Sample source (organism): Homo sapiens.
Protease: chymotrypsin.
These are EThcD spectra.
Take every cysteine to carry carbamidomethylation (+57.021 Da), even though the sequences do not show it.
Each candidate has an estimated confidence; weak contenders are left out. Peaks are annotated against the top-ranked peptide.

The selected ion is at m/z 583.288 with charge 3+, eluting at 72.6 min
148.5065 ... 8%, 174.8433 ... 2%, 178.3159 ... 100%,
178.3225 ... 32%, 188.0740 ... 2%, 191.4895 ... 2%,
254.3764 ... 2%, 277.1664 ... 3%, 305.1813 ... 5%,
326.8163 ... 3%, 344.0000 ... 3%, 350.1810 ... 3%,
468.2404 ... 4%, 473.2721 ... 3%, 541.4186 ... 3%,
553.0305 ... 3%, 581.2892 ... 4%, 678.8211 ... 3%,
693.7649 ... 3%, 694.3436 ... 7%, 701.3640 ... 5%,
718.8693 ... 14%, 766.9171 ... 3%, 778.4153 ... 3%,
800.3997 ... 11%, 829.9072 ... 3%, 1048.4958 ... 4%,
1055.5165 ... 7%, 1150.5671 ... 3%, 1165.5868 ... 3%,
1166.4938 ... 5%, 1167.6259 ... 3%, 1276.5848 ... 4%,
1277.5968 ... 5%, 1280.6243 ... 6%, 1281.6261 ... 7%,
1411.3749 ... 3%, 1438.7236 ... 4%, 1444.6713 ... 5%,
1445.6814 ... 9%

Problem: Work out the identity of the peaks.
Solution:
c(14)++	718.8693
c(15)++	800.3997
z(13)+H	1445.6814
z(6)	694.3436
c(10)	1055.5165
c(13) isotope	1281.6261
c(13)	1280.6243
c(3)	305.1813
z(11)+H	1277.5968
z(13)	1444.6713
c(7)	701.3640
y(8)++	468.2404
z(11)	1276.5848
z(9)	1048.4958
y(10)++	581.2892
c(5)	473.2721

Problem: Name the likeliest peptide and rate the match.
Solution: VTSAPMPEPQAPGRYF [near certain]

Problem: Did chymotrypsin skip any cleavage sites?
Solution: Count: 1. Location: after Y15.

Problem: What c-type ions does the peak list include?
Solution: c3, c5, c7, c10, c13, c14 and c15.

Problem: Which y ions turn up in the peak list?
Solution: y8 and y10.

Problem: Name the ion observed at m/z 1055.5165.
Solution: m/z 1055.5165 is assigned as c(10), that is, the first 10 residues (VTSAPMPEPQ), charge 1+.